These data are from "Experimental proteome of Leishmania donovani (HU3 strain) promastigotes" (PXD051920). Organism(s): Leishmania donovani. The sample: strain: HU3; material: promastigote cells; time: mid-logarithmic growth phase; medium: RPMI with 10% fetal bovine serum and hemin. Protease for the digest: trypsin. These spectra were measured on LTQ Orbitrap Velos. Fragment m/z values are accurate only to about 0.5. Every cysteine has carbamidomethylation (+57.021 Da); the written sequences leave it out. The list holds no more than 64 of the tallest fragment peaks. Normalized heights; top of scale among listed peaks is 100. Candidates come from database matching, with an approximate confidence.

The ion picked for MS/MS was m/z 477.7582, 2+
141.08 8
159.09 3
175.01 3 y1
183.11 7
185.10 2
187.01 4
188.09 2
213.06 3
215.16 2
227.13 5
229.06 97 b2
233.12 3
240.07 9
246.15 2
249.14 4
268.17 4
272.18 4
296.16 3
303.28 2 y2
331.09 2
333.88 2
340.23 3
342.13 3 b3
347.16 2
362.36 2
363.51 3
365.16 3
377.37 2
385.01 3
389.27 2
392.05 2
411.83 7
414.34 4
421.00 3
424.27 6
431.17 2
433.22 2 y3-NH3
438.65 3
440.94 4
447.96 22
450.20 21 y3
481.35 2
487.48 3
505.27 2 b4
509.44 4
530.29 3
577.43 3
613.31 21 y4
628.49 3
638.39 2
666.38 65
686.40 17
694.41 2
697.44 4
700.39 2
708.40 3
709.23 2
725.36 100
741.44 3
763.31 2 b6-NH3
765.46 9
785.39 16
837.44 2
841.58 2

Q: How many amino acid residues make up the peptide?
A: Residue count: 7.

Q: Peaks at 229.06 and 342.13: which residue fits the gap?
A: It works out to 113.07, which fits leucine or isoleucine (L/I) (residue mass 113.08).

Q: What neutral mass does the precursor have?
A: Taking the proton mass 1.00728 off the m/z and then multiplying by 2 gives 953.502 Da.

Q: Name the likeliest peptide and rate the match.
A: LDLYFQR
Assignment confidence: confident, 99%

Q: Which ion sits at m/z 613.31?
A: That peak, m/z 613.31, is y4: the last 4 residues (YFQR), charge 1+.

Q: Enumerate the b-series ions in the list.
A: b2, b3 and b4.